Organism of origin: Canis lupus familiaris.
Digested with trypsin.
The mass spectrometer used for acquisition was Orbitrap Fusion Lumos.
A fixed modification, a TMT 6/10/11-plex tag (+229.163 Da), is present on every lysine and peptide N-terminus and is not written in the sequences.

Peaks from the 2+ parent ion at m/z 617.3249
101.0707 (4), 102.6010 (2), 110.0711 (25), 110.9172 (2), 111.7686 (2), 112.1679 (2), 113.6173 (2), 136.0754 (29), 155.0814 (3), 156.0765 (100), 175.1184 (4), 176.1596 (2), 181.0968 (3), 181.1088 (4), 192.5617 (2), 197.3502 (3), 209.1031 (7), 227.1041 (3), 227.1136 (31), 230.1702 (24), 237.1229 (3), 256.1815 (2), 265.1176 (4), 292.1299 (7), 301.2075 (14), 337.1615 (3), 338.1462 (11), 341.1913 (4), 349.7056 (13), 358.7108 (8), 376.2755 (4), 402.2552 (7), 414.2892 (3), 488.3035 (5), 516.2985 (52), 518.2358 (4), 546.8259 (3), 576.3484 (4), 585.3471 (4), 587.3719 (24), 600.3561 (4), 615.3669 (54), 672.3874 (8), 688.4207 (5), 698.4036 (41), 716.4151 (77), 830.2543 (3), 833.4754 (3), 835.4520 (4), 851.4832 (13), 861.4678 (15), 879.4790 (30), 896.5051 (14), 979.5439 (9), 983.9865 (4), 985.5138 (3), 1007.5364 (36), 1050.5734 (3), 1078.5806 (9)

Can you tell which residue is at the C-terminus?
H (histidine).

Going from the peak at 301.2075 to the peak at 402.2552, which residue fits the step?
With a residue mass of 101.0477, threonine (T) matches the gap of 101.0477.

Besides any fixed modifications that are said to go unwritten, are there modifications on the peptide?
No modification to report.

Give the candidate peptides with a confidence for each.
ATNVTYQAH 99%

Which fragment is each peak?
156.0765: y1 +H; 227.1136: y2 +A; 518.2358: y4 +YQ; 301.2075: b1 +A; 402.2552: b2 +T; 516.2985: b3 +N; 615.3669: b4 +V; 716.4151: b5 +T; 879.4790: b6 +Y; 1007.5364: b7 +Q; 1078.5806: b8 +A; 209.1031: y2-H2O; 337.1615: y3-H2O; 338.1462: y3-NH3; 698.4036: b5-H2O; 861.4678: b6-H2O; 488.3035: a3; 587.3719: a4; 688.4207: a5; 851.4832: a6; 979.5439: a7; 1050.5734: a8; 237.1229: int. TY-CO; 265.1176: int. TY; 292.1299: int. YQ; 101.0707: imm Q; 110.0711: imm H; 136.0754: imm Y; 230.1702: tag ion

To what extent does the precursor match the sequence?
The calculated value is m/z 617.3249, and the resulting error is 0.0 ppm.

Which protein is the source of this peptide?
3'-phosphoadenosine 5'-phosphosulfate synthase 1 (PAPSS1, A0A8C0TDV7), residues 63 to 71.

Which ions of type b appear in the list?
b1, b2, b3, b4, b5, b6, b7 and b8.

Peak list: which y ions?
y1, y2 and y4.